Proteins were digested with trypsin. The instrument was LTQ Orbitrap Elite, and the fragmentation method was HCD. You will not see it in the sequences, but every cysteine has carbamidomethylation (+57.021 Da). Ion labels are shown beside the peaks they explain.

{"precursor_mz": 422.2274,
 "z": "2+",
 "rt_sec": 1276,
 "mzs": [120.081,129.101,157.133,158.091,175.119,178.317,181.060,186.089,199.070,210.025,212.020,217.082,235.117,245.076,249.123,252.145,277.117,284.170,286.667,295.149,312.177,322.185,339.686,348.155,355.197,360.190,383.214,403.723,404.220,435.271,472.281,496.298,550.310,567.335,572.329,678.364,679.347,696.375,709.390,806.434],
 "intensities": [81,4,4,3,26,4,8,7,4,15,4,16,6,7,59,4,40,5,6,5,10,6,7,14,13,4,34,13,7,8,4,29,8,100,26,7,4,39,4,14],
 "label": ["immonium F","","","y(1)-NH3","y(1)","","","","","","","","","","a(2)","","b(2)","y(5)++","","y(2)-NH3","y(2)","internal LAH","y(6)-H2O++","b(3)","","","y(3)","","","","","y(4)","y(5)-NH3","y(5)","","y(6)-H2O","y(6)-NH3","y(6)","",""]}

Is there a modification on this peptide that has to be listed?
No reportable modification.

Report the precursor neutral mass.
It comes to 842.440 Da, via (m/z − 1.00728) × 2.

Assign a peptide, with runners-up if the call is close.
{"FEALAHR": "99%"}

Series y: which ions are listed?
y1, y2, y3, y4, y5 and y6.

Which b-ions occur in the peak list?
b2 and b3.

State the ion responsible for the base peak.
You are looking at y(5) at m/z 567.335, which corresponds to the last 5 residues (ALAHR), charge 1+.